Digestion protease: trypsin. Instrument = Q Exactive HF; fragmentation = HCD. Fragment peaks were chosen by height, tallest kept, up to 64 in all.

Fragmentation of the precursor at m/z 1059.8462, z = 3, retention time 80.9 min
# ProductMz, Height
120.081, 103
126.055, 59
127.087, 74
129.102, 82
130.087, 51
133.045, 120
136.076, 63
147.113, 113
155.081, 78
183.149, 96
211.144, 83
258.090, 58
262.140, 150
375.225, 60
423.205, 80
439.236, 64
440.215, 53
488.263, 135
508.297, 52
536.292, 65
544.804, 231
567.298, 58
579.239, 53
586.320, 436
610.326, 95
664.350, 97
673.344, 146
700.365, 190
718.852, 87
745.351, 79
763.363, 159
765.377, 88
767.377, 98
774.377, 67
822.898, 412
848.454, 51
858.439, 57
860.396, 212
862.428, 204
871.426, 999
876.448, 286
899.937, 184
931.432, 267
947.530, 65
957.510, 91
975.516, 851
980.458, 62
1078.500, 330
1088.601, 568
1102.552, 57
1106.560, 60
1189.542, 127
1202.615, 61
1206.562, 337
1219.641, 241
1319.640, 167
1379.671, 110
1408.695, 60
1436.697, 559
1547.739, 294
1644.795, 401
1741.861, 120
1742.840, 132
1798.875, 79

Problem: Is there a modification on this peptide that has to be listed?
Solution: Yes. Modification list: carbamidomethylation on C13 and carbamidomethylation on C23.

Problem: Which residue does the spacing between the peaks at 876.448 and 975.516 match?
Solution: The difference is 99.068, which corresponds to valine (V), residue mass 99.068.

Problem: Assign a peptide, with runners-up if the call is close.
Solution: LPPPGDDALVLMC(cam)GPPPMIQFAC(cam)NPNLDK
ID confidence: 95%

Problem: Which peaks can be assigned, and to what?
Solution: 120.081 = imm. F, 127.087 = int. PG-CO, 129.102 = y1-H2O, 130.087 = y1-NH3, 133.045 = imm. C(cam), 147.113 = y1, 155.081 = int. PG, 183.149 = a2, 211.144 = b2, 262.140 = y2, 375.225 = y3, 423.205 = int. PPPM, 439.236 = int. PPMI, 440.215 = int. PNLD, 536.292 = int. PPPMI, 567.298 = int. PPMIQ, 579.239 = int. PPPGDD, 586.320 = y5, 664.350 = int. PPPMIQ, 700.365 = y6, 745.351 = b8-H2O, 763.363 = b8, 774.377 = y13^2+, 822.898 = y14^2+, 848.454 = a9, 858.439 = b9-H2O, 860.396 = y7, 862.428 = y15-H2O^2+, 871.426 = y15^2+, 876.448 = b9, 899.937 = y16^2+, 931.432 = y8, 957.510 = b10-H2O, 975.516 = b10, 1078.500 = y9, 1088.601 = b11, 1189.542 = y10-NH3, 1206.562 = y10, 1219.641 = b12, 1319.640 = y11, 1379.671 = b13, 1408.695 = a14, 1436.697 = b14, 1547.739 = y13, 1644.795 = y14, 1798.875 = y16

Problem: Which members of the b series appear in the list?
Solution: b2, b8, b9, b10, b11, b12, b13 and b14.

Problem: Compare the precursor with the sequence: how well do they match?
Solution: Calculation gives m/z 1059.8462, hence an error of 0.0 ppm.

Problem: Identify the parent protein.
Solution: NADH-cytochrome b5 reductase 3 (LOC118292995, A0A8D2ZUJ6), residues 260 to 288; number of other genes with the same peptide: 2.

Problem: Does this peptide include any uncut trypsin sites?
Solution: Count: 0.